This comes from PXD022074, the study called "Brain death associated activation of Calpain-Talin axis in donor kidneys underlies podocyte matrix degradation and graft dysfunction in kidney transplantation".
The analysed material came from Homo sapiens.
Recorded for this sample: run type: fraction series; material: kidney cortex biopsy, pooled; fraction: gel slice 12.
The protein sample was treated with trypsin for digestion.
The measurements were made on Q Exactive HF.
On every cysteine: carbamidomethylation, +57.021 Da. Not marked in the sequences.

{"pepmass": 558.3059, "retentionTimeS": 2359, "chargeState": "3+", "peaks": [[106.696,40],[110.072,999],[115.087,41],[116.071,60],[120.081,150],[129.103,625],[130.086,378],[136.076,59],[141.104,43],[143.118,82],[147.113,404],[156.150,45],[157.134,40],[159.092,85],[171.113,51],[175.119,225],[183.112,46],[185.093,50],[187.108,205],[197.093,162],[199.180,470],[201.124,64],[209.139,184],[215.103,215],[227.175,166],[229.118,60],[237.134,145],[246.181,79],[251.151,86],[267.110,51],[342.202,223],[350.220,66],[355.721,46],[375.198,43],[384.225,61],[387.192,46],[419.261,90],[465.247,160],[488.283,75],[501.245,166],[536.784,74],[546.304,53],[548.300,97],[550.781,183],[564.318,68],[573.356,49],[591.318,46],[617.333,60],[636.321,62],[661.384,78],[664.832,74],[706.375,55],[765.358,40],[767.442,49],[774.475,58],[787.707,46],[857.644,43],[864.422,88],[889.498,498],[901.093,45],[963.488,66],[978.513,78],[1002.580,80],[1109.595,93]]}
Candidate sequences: {"[+42.0106]-TALHVAAAEGHVEVVK": "85%", "other": "15%"}
Elemental formula: C74H121N21O23 | Calculated mass: 1671.8944 Da | Mass error: +0.9 ppm | Share of listed intensity explained: 57% | Backbone bonds with an ion: 9 of 15 | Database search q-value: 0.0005 | Source protein: Glutaminase kidney isoform, mitochondrial (GLS, O94925) | Location: 588-603 | Organism: Homo sapiens | Residues the ladder does not order: T1-A2, L3-H4, A6-E9, V12-E13
Identified fragments:
110.072 immonium H
116.071 a1
129.103 y1-H2O
130.086 y1-NH3
143.118 int. VA-CO
147.113 y1
171.113 int. VA
187.108 a2
197.093 b2-H2O
201.124 int. VE-CO
209.139 int. HV-CO
215.103 b2
229.118 int. VE
237.134 int. HV
246.181 y2
251.151 int. LH
350.220 int. LHV
384.225 y7++
465.247 b4
546.304 b5-H2O
550.781 b11++
564.318 b5
573.356 y5
617.333 b6-H2O
664.832 b13++
767.442 y7
963.488 b10
1109.595 y11